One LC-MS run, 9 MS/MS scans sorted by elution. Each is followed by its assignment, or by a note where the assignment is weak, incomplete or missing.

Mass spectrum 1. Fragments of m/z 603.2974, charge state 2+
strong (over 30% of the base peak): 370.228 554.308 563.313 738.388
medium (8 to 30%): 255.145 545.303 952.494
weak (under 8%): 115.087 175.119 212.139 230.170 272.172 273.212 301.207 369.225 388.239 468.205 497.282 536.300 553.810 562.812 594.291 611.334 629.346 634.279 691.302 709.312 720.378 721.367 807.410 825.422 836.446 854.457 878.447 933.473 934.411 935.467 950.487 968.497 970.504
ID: [TMT6plex]-AS[Phospho]PSGPQPR
Estimated confidence: 0.99
Chemical formula: C45[13C]4H82N14[15N]O18P
Intensity explained: 63%
Source protein: Transforming growth factor-beta receptor type 3-like protein (TGFBR3L, H3BV60)
Identified fragments:
y5 554.31
y7 738.39
b2-H3PO4 370.23
y2-NH3 255.15
cleaved tag 230.17
b1 301.21
precursor-H2O++ 594.29
b2 468.21
b7-H3PO4 836.45
y2 272.17
a1 273.21
y8-H3PO4 807.41
b5-H3PO4 611.33
y7-H2O 720.38
y1 175.12
b4-H2O 634.28
y4 497.28
b5 709.31
y7-NH3 721.37
b5-H2O 691.30

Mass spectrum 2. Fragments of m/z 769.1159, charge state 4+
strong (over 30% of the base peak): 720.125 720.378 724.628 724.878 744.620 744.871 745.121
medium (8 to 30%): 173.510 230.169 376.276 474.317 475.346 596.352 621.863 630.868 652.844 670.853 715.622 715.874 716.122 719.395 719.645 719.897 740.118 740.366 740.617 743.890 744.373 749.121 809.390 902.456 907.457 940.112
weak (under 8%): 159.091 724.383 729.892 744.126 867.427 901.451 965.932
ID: [TMT6plex]-SGK[TMT6plex]NSQEDS[Phospho]EDS[Phospho]EDK[TMT6plex]DVK[TMT6plex]
Estimated confidence: 0.70
Alternative assignments: [TMT6plex]-S[Phospho]GK[TMT6plex]NSQEDSEDS[Phospho]EDK[TMT6plex]DVK[TMT6plex] 0.10; [TMT6plex]-SGK[TMT6plex]NS[Phospho]QEDSEDS[Phospho]EDK[TMT6plex]DVK[TMT6plex] 0.10
The doubt is over which residue is modified.
Source protein: Nuclear ubiquitous casein and cyclin-dependent kinase substrate 1 (NUCKS1, Q9H1E3)
Identified fragments for the leading candidate:
precursor-H3PO4++++ M+2 745.12
precursor-H3PO4++++ 744.62
precursor-H3PO4++++ M+1 744.87
y4++ 474.32
b8++ 652.84
y7-H3PO4++ 630.87
y7-H2O++ 670.85
cleaved tag 230.17
y1 376.28
y2 475.35
y6++ 596.35
b11-H3PO4++ 809.39

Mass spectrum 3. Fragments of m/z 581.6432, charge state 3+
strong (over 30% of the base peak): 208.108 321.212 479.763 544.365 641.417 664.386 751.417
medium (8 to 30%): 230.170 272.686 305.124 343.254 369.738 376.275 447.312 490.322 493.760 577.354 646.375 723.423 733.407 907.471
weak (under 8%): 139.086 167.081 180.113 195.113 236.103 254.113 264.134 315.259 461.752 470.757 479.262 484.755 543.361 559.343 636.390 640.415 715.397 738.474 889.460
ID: [TMT6plex]-LFSSSSS[Phospho]PPPAK[TMT6plex]
Estimated confidence: 0.90
Alternative assignments: [TMT6plex]-LFSSSS[Phospho]SPPPAK[TMT6plex] 0.05
The doubt is over which residue is modified.
Chemical formula: C70[13C]8H126N15[15N]2O25P
Intensity explained: 70%
Source protein: C-Jun-amino-terminal kinase-interacting protein 3 (MAPK8IP3, Q9UPT6)
Identified fragments for the leading candidate:
y3 544.37
y4 641.42
b5 751.42
y4++ 321.21
b4 664.39
y1 376.28
b7-H3PO4 907.47
y2 447.31
y3++ 272.69
b3 577.35
b5-H2O 733.41
y5++ 369.74
b4-H2O 646.38
a5 723.42
b1 343.25
b2 490.32
cleaved tag 230.17
a4 636.39
b3-H2O 559.34
a1 315.26
int. PP 195.11
y5 738.47

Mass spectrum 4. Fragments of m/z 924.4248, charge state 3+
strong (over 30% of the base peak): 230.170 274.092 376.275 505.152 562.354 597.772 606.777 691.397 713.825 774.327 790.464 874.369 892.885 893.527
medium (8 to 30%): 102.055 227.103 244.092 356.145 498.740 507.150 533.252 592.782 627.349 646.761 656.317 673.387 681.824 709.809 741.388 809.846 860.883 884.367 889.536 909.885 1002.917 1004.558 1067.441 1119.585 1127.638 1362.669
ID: [TMT6plex]-LM[Oxidation]HNAS[Phospho]DSEVDQDDVVEWK[TMT6plex]
Estimated confidence: 0.90
Alternative assignments: [TMT6plex]-LM[Oxidation]HNASDS[Phospho]EVDQDDVVEWK[TMT6plex] 0.05
The doubt is over which residue is modified.
Chemical formula: C109[13C]8H182N27[15N]2O44PS
Intensity explained: 62%
Source protein: Activity-dependent neuroprotector homeobox protein (ADNP, Q9H2P0)
Identified fragments for the leading candidate:
y2 562.35
y4 790.46
y3 691.40
y1 376.28
b9-H3PO4++ 606.78
b11-H3PO4++ 713.83
cleaved tag 230.17
b14-H3PO4++ 892.89
b4 741.39
y7 1119.59
y6 1004.56
b7-H3PO4++ 498.74
y5 889.54
b10-H3PO4++ 656.32
b13++ 884.37
immonium E 102.06
b3 627.35
y9 1362.67
b9-H2O++ 646.76
int. DQ 244.09
y3-H2O 673.39

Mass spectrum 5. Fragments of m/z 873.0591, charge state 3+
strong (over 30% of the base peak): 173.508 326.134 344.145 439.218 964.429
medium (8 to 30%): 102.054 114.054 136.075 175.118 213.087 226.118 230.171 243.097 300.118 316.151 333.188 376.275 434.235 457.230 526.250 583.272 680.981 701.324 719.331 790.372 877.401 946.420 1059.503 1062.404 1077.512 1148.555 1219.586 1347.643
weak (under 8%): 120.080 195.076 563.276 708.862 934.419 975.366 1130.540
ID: [Acetyl]-AETLSGLGDSGAAGAAALSSASS[Phospho]ETGTR
Estimated confidence: 0.50
Alternative assignments: [Acetyl]-AETLSGLGDSGAAGAAALSSAS[Phospho]SETGTR 0.45
The doubt is over which residue is modified.
Source protein: Scaffold attachment factor B1 (SAFB, Q15424)
Identified fragments for the leading candidate:
b3-H2O 326.13
b3 344.15
b4-H2O 439.22
y10-H3PO4 964.43
b2 243.10
y12-H3PO4 1148.56
b4 457.23
y9-H3PO4 877.40
y11-H3PO4 1077.51
b6-H2O 583.27
y7-H3PO4 719.33
y13-H3PO4 1219.59
b5-H2O 526.25
y4 434.24
y10 1062.40
immonium E 102.05
y15-H3PO4 1347.64
y3 333.19
y8-H3PO4 790.37
b1 114.05
y1 175.12
a3 316.15
y5 563.28
y9 975.37

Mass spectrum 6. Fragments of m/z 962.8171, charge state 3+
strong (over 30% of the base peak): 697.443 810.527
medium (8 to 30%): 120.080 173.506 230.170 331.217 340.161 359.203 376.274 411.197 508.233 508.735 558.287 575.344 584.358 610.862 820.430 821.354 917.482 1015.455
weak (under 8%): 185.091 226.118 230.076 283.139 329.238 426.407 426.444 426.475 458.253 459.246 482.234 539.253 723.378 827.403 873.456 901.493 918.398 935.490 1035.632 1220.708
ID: [TMT6plex]-TPGVLLPGAGGAAGFGMTSPPPPTS[Phospho]PSR
Estimated confidence: 0.85
Alternative assignments: other 0.15
Chemical formula: C122[13C]4H202N32[15N]O40PS
Intensity explained: 74%
Identified fragments:
b6 810.53
b5 697.44
y9-H3PO4 917.48
y9 1015.46
y7 821.35
y3 359.20
b4 584.36
int. PGAGG 340.16
cleaved tag 230.17
int. PGAGGA 411.20
y9++ M+1 508.74
y8-H3PO4 820.43
b1 331.22
y9++ 508.23
immonium F 120.08
y7-H3PO4 723.38
y8 918.40
int. PGA 226.12
int. PGAG 283.14
b9 1035.63
b12 1220.71
y9-H3PO4++ 459.25
int. SP 185.09

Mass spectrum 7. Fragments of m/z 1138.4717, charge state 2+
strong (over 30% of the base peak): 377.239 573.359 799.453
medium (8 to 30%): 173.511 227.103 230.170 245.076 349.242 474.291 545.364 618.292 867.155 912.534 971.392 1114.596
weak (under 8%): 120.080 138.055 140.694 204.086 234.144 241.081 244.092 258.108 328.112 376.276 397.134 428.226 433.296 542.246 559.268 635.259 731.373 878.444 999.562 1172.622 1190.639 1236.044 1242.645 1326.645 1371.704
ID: [TMT6plex]-FPVPELSDQEGDS[Phospho]SSEED
Estimated confidence: 0.40
Alternative assignments: [TMT6plex]-FPVPELSDQEGDSS[Phospho]SEED 0.30; [TMT6plex]-FPVPELSDQEGDSSS[Phospho]EED 0.30
The doubt is over which residue is modified.
Source protein: Protein pelota homolog (PELO, Q9BRX2)
Identified fragments for the leading candidate:
b3 573.36
b1 377.24
b5 799.45
a3 545.36
cleaved tag 230.17
b2 474.29
b6 912.53
b8 1114.60
y2-H2O 245.08
a1 349.24
int. PE 227.10
immonium F 120.08
b10 1371.70
b9 1242.65
int. PELSD 542.25
b7 999.56
int. DQ 244.09
int. QE 258.11

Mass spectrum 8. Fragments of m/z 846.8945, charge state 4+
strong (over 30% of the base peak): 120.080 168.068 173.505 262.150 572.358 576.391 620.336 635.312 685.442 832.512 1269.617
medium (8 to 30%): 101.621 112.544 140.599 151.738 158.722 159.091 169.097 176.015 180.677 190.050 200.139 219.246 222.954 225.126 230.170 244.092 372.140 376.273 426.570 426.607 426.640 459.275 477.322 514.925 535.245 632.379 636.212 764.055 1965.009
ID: [TMT6plex]-ASALLFSS[Phospho]DEEDQWNIPASQTHLASDSR
Estimated confidence: 0.60
Alternative assignments: [TMT6plex]-ASALLFS[Phospho]SDEEDQWNIPASQTHLASDSR 0.30
The doubt is over which residue is modified.
Identified fragments for the leading candidate:
b5 685.44
b4 572.36
y12++ 635.31
b6 832.51
y12 1269.62
immonium F 120.08
y2 262.15
b3 459.28
immonium W 159.09
y5 535.25
int. DQ 244.09
cleaved tag 230.17
int. PA 169.10

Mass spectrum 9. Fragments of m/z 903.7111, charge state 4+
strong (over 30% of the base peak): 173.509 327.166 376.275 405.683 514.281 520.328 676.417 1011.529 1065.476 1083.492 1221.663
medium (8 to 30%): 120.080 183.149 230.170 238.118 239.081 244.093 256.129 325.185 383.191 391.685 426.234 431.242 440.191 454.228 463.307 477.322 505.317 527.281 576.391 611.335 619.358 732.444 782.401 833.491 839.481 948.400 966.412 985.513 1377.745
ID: [TMT6plex]-SNT[Phospho]PTSSVPSAAVTPLNESLQPLGDYGVGSK[TMT6plex]
Estimated confidence: 0.85
Alternative assignments: other 0.15
Chemical formula: C148[13C]8H254N37[15N]2O56P
Intensity explained: 74%
Source protein: C-Jun-amino-terminal kinase-interacting protein 3 (MAPK8IP3, Q9UPT6)
Identified fragments:
y3 520.33
y10 1221.66
b3-H3PO4 514.28
b8-H2O 1065.48
y1 376.28
y5 676.42
int. PSAA 327.17
y8 1011.53
b8 1083.49
int. PLGD 383.19
y6 839.48
cleaved tag 230.17
int. TPLN 426.23
y2 463.31
b7-H2O 966.41
y10++ 611.34
b8-H3PO4 985.51
int. PSA 256.13
int. PSA-H2O 238.12
int. PLNE 454.23
int. PSAAVT 527.28
int. PLN 325.19
int. NE 244.09
b2 431.24

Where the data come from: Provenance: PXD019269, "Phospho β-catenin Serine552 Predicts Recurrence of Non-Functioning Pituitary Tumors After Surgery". Origin (species): Homo sapiens. Conditions of this sample: material: pituitary tumour tissue; clinical group: non-functioning pituitary tumour; extract: TiO2 phosphopeptide enrichment; tmt channels: non-invasive/non-recurrent (126), invasive (127, 129), recurrent (130); fraction: bRPLC fraction 2. Peptides were generated by digestion with trypsin. The mass spectrometer used was LTQ Orbitrap, with HCD as the fragmentation method.